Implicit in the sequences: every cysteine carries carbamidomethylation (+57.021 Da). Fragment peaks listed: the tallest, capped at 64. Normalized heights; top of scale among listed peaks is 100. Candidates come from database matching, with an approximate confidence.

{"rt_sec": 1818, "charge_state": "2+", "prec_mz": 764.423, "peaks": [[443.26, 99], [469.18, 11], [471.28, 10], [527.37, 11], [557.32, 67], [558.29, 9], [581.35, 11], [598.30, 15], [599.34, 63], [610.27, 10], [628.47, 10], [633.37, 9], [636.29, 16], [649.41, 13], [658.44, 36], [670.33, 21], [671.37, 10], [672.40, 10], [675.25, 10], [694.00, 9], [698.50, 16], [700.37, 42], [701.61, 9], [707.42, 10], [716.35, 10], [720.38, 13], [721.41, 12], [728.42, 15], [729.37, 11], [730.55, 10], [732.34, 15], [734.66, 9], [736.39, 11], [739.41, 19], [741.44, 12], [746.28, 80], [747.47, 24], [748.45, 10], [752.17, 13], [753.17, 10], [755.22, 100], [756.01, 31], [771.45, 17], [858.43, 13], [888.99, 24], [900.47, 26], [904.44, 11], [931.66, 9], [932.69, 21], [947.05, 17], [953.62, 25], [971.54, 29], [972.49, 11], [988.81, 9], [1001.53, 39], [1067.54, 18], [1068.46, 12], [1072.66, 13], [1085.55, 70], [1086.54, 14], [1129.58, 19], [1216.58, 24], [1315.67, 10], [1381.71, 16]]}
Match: LVVSGATETLNPAQK (confidence 99%)
PTMs: none; Backbone bonds with an ion: 11 of 14; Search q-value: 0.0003; Observed mass: 1526.831 Da; Cleavage: one end was not made by the enzyme
Ion assignments:
m/z 443.26: y4
m/z 557.32: y5
m/z 670.33: y6
m/z 771.45: y7
m/z 900.47: y8
m/z 1001.53: y9
m/z 1072.66: y10
m/z 1129.58: y11
m/z 1216.58: y12
m/z 1315.67: y13
m/z 658.44: y13^2
m/z 527.37: b6
m/z 628.47: b7
m/z 858.43: b9
m/z 971.54: b10
m/z 1085.55: b11
m/z 1381.71: b14
m/z 610.27: b7-H2O
m/z 739.41: b8-H2O
m/z 953.62: b10-H2O
m/z 1067.54: b11-H2O
m/z 755.22: prec-H2O^2
m/z 558.29: y5 isotope
m/z 671.37: y6 isotope
m/z 972.49: b10 isotope
m/z 1068.46: b11-H2O isotope
m/z 1086.54: b11 isotope

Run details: The sample: run type: standard; material: synthetic tryptic peptide pool. Which instrument and fragmentation? Orbitrap Fusion ETD and CID. Fragments were measured at unit resolution, so match them within 0.5 m/z. These are synthetic peptides, not a digest.